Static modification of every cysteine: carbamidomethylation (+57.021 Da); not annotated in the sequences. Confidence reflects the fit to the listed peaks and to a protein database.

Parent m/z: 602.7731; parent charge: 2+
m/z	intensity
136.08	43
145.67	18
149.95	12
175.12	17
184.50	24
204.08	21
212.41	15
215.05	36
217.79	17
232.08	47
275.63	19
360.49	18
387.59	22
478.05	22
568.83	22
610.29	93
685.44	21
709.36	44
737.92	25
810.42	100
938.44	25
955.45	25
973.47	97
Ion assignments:
* 175.12 = y1 +R
* 610.29 = y5
* 709.36 = y6 +V
* 810.42 = y7 +T
* 973.47 = y8 +Y
* 232.08 = b2 +AC
* 955.45 = y8-18
* 204.08 = a2
* 136.08 = Imm-Y
Best candidate: ACYTVSYQGR
Match confidence: 0.99
PTMs: only the fixed ones
Formula: C51H77N15O17S
Monoisotopic mass: 1203.5343 Da
Mass error: -2.2 ppm
Explained intensity: 62%
Backbone bonds with an ion: 5 of 9
Precursor neutral mass: 1203.532 Da
Residues the ladder does not order: A1-C2, S6-G9

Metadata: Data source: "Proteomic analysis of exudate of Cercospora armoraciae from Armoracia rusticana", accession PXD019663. The sample originates from Cercospora armoraciae. This study characterises the proteins in droplet exudate produced by the horseradish leaf spot pathogen Cercospora armoraciae grown on potato dextrose agar, to explore the exudate's possible role in virulence. A single pooled exudate sample was analysed by shotgun proteomics, with no comparison groups. Peptides were produced with trypsin as the protease. Instrument | Orbitrap Fusion Lumos.